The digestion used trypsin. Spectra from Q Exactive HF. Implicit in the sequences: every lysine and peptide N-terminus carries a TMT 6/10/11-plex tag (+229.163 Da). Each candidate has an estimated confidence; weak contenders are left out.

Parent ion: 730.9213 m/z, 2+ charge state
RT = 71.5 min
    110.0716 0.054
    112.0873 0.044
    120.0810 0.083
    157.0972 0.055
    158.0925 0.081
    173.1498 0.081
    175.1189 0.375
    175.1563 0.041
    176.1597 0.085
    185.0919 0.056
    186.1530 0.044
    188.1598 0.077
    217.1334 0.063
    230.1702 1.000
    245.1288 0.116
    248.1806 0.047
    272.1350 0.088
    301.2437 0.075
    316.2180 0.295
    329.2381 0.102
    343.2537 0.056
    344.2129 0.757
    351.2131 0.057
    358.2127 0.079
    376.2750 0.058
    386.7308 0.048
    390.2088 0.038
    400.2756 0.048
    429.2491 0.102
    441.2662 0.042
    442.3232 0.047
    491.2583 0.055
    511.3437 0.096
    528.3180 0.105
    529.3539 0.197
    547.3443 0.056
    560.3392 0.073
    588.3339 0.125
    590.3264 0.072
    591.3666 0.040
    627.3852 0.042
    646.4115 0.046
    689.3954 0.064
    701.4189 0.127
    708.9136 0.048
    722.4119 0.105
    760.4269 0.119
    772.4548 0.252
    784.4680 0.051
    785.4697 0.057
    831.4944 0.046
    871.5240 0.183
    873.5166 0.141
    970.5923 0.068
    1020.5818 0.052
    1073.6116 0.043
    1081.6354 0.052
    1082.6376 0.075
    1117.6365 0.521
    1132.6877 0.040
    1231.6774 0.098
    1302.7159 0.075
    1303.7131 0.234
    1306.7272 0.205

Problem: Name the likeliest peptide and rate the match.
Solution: NPFLAVVTTNR
Assignment confidence: near certain

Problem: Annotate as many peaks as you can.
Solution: 112.09 = imm R-17; 120.08 = imm F; 158.09 = y1-17; 175.12 = y1; 217.13 = internal PF-28; 230.17 = cleaved tag; 245.13 = internal PF; 272.14 = y2-17; 316.22 = a1; 344.21 = b1; 358.21 = internal PFL; 390.21 = y3; 429.25 = internal PFLA; 441.27 = b2; 491.26 = y4; 528.32 = internal PFLAV; 560.34 = a3; 588.33 = b3; 590.33 = y5; 627.39 = internal PFLAVV; 689.40 = y6; 701.42 = b4; 722.41 = p-17^2; 760.43 = y7; 772.45 = b5; 871.52 = b6; 873.52 = y8; 970.59 = b7; 1020.58 = y9; 1117.64 = y10